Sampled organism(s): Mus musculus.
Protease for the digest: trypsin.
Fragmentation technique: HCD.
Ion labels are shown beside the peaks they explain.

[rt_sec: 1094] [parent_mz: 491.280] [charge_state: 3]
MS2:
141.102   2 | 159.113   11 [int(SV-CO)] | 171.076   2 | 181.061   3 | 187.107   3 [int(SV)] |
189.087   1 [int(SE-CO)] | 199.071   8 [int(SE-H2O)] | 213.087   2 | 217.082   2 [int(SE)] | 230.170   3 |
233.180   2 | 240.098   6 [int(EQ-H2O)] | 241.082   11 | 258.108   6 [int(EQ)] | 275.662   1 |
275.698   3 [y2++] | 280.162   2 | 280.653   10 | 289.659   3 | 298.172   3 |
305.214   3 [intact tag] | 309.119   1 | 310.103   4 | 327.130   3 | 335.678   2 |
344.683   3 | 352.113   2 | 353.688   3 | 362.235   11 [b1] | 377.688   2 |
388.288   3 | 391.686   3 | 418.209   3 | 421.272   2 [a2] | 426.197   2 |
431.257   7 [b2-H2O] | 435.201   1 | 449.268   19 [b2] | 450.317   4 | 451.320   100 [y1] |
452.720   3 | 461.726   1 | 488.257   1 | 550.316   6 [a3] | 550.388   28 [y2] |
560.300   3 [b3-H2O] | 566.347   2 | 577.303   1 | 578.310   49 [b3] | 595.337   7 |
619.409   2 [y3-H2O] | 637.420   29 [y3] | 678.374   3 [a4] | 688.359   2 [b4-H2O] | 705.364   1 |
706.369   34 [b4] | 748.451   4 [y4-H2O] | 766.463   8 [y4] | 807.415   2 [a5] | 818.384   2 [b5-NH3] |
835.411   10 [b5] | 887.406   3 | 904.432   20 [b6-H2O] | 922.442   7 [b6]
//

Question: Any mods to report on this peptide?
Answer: Yes, as follows: a TMTpro tag on the N-terminus and a TMTpro tag on K8.

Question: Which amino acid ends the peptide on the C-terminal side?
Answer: It is lysine (K).

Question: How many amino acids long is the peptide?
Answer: Length: 8 residues.

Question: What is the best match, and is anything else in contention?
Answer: [TMTpro]-GSEQESVK[TMTpro] - 0.99

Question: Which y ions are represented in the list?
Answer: y1, y2, y3 and y4.